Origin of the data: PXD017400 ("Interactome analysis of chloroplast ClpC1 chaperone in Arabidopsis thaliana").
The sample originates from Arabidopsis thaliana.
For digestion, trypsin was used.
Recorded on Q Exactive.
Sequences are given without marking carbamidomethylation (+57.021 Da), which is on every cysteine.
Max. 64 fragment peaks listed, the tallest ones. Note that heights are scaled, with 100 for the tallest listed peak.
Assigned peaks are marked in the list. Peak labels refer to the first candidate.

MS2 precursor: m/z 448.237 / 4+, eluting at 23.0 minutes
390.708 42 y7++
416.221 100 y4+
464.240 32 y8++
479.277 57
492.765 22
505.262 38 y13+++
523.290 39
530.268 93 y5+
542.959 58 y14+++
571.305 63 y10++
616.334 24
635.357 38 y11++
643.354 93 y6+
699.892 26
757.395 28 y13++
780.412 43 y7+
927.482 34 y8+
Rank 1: YLDEKTIFHLNPSGR [secure]
Mods: none; Share of listed intensity explained: 80%; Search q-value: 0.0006